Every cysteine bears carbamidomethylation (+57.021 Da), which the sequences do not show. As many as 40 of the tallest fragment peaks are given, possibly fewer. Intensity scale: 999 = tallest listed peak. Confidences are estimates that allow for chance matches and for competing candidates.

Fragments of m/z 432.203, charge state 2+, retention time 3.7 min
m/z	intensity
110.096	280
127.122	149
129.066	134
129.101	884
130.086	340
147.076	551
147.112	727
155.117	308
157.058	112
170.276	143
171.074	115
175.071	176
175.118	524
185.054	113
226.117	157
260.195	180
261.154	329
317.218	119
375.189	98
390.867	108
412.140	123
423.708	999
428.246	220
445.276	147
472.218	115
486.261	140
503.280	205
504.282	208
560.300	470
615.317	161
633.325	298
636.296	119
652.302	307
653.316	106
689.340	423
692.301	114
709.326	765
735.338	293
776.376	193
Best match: SSEDQGIK
Est. probability: 0.90
Other possibilities: none close
Theoretical neutral mass: 862.4032 Da
Explained intensity: 41%
Bonds covered: 7 of 7
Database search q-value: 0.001
Protein: Death-inducer obliterator 1 (DIDO1, Q9BTC0)
Location: 360-367
Peak labels: 147.112 y1; 260.195 y2; 317.218 y3; 445.276 y4; 560.300 y5; 689.340 y6; 776.376 y7; 175.071 b2; 129.101 y1-H2O; 130.086 y1-NH3; 428.246 y4-NH3; 157.058 b2-H2O; 147.076 a2

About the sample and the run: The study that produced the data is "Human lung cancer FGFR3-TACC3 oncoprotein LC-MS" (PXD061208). The sample was taken from Homo sapiens. Proteins were digested with trypsin. Acquired on Orbitrap Exploris 480 with HCD.